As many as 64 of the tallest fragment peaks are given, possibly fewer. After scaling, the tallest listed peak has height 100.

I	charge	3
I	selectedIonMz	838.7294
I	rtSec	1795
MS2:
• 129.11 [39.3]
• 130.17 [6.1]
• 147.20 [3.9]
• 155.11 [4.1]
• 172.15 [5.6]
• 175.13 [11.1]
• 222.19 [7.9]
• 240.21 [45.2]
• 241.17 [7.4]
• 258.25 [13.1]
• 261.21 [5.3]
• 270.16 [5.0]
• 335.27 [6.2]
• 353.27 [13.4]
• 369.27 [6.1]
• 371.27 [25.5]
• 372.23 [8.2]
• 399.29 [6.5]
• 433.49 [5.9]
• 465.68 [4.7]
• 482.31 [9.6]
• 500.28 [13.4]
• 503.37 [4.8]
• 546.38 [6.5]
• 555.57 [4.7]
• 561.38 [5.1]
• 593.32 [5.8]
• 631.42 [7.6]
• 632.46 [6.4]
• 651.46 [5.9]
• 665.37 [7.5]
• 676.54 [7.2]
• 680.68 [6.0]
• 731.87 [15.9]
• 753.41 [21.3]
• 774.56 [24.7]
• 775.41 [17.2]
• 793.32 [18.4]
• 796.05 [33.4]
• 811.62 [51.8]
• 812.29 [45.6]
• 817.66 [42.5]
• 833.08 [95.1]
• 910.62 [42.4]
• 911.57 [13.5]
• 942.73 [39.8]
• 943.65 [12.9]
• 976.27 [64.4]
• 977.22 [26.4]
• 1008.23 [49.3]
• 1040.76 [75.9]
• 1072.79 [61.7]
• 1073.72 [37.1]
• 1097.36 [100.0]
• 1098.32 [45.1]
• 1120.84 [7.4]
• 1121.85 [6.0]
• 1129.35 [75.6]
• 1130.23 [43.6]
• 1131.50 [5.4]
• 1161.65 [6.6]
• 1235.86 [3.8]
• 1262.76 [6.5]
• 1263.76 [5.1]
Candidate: EKLEMEMEAARHEHQVM[+15.9949]LMR (0.65) or EKLEMEMEAARHEHQVMLM[+15.9949]R (0.35)
From protein: Non-POU domain-containing octamer-binding protein (NONO, Q15233) | Observed mass: 2513.166 Da
Fragment ions under the best match: y1 at 175.13; b2-H2O at 240.21; b2 at 258.25; b3-H2O at 353.27; b3 at 371.27; b3 isotope at 372.23; y7++ at 465.68; b4-H2O at 482.31; b4 at 500.28; b9++ at 546.38; b5 at 631.42; y5 at 665.37; y18+++ at 753.41; y6 at 793.32; y19+++ at 796.05; y13++ at 812.29; parent-H2O+++ at 833.08; y15++ at 942.73; y16++ at 1008.23; y17++ at 1072.79; y18++ at 1129.35; b19-H2O++ at 1161.65

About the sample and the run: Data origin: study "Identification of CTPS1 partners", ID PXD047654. The sample material stems from Homo sapiens. Experimental condition: strain: HEK293T; material: cells; extract: GFP-Trap immunoprecipitate, on-bead tryptic digest. Protein cleavage by trypsin. Acquisition details: instrument Orbitrap Fusion, fragmentation HCD. MS2 resolution: low (0.5 m/z tolerance).